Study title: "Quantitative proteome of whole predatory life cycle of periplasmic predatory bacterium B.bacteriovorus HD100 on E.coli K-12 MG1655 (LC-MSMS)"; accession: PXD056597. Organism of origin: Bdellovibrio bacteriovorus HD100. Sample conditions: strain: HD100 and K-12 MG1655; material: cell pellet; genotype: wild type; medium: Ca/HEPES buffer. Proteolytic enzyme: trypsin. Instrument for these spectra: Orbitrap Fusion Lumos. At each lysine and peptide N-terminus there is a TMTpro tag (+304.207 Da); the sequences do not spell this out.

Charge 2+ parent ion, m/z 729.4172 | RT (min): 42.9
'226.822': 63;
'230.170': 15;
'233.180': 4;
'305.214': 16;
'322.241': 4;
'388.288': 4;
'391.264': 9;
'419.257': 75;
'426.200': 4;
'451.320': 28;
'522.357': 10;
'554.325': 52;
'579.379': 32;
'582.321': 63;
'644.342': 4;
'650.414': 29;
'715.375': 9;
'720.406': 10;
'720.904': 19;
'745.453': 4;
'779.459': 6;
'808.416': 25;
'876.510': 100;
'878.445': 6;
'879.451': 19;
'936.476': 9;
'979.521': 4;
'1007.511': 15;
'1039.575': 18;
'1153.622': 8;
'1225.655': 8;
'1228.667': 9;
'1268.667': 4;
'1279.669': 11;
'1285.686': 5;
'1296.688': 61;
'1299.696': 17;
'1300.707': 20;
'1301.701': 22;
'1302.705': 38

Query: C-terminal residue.
K, that is, lysine.

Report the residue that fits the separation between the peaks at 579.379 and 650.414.
They sit 71.035 apart, and that matches alanine (A) (residue mass 71.037).

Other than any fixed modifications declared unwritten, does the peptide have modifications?
No, nothing to report.

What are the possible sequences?
NYPEAGAK
Confidence: 99%

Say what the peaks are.
tag ion 305.214, a1 391.264, b1 419.257, int(PEAGA) 426.200, y1 451.320, y2 522.357, a2 554.325, y3 579.379, b2 582.321, y4 650.414, precursor-H2O++ 720.406, precursor-NH3++ 720.904, y5 779.459, b4 808.416, y6 876.510, b5 879.451, b6 936.476, a7 979.521, b7 1007.511, y7 1039.575